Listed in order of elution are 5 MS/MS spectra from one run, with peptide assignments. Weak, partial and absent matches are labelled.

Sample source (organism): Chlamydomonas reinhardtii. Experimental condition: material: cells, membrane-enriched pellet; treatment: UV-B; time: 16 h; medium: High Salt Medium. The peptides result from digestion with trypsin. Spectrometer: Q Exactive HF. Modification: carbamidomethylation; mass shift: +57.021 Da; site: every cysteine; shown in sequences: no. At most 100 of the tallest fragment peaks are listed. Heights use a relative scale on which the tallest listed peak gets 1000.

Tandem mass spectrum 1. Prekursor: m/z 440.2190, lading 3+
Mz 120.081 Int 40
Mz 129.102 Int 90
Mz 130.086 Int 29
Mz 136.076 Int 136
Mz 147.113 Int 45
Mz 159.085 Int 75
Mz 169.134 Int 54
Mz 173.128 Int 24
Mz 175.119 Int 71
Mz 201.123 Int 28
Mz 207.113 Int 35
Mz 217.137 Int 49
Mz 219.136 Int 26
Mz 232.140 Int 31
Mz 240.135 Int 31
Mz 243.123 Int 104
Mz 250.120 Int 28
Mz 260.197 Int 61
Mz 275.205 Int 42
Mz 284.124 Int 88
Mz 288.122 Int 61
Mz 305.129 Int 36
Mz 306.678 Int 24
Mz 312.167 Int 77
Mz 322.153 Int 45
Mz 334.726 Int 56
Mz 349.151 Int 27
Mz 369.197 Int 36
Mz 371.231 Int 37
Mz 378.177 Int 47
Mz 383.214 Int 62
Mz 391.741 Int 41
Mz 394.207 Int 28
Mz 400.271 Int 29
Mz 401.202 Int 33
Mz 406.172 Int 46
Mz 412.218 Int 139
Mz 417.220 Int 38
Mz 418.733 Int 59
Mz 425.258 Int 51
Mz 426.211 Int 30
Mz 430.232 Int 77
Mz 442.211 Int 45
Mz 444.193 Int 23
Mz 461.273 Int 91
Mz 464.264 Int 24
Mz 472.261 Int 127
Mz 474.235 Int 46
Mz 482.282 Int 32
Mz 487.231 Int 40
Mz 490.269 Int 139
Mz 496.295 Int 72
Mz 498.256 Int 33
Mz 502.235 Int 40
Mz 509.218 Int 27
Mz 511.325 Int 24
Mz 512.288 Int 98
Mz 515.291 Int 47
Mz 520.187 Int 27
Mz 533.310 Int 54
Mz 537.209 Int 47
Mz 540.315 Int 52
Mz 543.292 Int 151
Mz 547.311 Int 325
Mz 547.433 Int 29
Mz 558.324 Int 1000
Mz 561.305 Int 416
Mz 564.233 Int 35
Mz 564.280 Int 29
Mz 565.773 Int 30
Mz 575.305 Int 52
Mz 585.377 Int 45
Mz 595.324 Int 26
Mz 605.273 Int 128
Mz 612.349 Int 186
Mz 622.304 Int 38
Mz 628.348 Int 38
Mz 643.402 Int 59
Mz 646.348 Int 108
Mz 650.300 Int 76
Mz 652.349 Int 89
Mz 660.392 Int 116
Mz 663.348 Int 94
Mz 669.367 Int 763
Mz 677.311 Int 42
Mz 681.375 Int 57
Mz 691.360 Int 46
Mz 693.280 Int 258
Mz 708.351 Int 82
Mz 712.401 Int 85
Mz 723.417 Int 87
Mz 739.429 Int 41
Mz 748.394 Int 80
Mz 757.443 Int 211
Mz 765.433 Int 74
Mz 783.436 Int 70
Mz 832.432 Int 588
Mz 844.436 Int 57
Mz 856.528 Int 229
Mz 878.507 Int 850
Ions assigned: no ion series assigned
Match: no peptide assigned
Measured neutral mass: 1317.635 Da
Some peaks fit a peptide that may have been co-isolated: KLM(ox)TAPLSAELK (3+, m/z 439.92): y1 at 147.113 | y2 at 260.197 | b4 at 490.269 | y5 at 547.311 | b5 at 561.305 | y6 at 660.392 | y7 at 757.443

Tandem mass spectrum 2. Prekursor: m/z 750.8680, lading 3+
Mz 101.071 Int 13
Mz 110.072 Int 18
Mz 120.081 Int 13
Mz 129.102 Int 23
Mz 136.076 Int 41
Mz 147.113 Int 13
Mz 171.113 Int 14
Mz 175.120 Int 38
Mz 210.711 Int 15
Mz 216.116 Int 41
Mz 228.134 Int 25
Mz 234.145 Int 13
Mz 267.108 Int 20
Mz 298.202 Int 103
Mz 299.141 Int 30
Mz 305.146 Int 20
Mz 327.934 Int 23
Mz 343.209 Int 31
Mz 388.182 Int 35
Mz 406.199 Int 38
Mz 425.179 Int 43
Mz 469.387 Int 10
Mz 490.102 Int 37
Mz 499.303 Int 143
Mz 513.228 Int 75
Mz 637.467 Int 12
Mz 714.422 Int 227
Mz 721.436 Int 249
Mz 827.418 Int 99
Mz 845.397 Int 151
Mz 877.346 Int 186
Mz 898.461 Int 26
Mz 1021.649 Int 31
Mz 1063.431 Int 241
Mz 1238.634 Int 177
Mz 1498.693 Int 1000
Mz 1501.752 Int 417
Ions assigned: no ion series assigned
Match: not identified
Measured neutral mass: 2249.582 Da

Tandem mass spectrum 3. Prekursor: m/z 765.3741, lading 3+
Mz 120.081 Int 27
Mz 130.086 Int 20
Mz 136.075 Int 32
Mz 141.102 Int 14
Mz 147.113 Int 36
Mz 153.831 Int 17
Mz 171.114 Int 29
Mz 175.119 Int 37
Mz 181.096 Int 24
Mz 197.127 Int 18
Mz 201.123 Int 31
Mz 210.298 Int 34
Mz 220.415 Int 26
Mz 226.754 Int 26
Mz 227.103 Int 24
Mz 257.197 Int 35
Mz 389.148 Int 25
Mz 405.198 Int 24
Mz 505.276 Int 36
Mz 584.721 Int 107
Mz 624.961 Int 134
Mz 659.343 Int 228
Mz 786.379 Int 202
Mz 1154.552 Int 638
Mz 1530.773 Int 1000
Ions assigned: no ion series assigned
Match: not identified
Measured neutral mass: 2293.100 Da

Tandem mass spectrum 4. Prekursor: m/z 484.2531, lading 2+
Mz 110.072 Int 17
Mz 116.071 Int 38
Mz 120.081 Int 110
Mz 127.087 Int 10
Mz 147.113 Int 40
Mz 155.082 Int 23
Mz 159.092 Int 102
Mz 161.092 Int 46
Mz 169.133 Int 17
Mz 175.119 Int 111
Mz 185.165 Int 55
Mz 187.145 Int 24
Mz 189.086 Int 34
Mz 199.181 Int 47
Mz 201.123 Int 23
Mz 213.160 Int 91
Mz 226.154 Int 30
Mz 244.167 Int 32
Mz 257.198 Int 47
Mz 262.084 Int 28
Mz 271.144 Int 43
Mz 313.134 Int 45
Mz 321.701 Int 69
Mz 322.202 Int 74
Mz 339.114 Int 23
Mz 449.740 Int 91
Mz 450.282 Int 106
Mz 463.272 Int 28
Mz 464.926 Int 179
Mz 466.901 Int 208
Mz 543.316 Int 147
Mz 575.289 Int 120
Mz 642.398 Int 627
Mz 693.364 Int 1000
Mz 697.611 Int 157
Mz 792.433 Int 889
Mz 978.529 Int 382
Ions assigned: no ion series assigned
Match: unassigned
Measured neutral mass: 966.492 Da

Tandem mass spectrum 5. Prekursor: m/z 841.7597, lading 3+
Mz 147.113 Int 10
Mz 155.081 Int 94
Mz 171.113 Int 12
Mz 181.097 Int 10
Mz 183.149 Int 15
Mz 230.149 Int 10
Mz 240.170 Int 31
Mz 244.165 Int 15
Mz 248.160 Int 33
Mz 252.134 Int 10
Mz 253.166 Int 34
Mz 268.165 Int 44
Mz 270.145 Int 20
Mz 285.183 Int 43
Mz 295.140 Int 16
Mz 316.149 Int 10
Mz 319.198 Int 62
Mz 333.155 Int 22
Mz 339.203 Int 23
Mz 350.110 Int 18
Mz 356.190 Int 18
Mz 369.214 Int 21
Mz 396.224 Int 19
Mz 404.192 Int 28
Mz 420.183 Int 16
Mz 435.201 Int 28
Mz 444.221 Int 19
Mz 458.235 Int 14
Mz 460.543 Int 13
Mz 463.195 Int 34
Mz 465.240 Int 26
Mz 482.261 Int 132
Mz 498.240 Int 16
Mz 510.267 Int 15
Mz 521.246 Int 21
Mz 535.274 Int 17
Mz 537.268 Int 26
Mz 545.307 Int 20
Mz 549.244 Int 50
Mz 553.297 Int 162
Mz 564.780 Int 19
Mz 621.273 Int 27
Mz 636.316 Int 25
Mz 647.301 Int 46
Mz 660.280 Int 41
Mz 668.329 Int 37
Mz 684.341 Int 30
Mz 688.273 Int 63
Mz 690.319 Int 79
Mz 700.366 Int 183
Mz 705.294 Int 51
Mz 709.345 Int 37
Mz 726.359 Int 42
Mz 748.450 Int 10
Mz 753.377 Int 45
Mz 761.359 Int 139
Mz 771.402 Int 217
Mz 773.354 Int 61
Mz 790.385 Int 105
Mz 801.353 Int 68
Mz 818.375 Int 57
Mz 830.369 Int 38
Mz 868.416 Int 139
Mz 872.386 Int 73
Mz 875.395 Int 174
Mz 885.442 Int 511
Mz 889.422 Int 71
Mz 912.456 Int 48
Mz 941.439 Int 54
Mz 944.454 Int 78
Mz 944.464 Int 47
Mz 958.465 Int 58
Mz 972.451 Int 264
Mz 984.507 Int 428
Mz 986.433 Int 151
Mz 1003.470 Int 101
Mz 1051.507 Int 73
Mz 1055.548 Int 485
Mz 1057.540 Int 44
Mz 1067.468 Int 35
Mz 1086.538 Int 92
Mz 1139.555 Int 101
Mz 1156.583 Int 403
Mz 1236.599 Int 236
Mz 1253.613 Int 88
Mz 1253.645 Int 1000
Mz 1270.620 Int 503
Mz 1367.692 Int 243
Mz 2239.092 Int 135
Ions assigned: no ion series assigned
Match: unknown
Measured neutral mass: 2522.257 Da